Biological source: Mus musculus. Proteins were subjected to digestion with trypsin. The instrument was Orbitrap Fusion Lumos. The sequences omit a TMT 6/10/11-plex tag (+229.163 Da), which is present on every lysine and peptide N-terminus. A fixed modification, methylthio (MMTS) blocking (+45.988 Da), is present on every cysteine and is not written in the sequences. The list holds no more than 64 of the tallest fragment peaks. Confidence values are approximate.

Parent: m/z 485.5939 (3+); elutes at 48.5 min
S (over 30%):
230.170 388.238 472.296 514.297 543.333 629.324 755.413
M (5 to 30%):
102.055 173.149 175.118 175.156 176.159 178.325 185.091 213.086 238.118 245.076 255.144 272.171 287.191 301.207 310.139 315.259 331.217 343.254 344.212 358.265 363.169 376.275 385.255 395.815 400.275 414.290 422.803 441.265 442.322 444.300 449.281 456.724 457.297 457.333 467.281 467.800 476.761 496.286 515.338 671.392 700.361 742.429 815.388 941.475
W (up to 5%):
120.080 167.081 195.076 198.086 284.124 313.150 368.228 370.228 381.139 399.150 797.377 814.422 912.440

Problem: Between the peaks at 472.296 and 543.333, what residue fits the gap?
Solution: The observed gap, 71.037, agrees with the residue mass of alanine (A), 71.037.

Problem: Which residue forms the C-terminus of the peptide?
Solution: R, that is, arginine.

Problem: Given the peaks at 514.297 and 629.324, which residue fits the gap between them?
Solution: The spacing comes out at 115.027. That corresponds to aspartate (D), residue mass 115.027.

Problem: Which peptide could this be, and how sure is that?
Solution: LEAPDADELPR (prob. 0.99)

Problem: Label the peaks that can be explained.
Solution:
Imm-E	102.06
y1	175.12
PD-CO internal	185.09
PD internal	213.09
intact tag	230.17
DE internal	245.08
y2-NH3	255.14
y2	272.17
APD internal	284.12
a1	315.26
b1	343.25
y3-NH3	368.23
y3	385.26
PDAD internal	399.15
a2	444.30
y8²⁺	456.72
b2	472.30
y4-H2O	496.29
y4	514.30
a3	515.34
b3	543.33
y5	629.32
y6	700.36
b5	755.41
y7-H2O	797.38
y7	815.39
y8	912.44
b7	941.48

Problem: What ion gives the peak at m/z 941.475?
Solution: The ion b7 accounts for m/z 941.475: the first 7 residues (LEAPDAD), charge 1+.

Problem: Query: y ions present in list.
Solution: y1, y2, y3, y4, y5, y6, y7 and y8.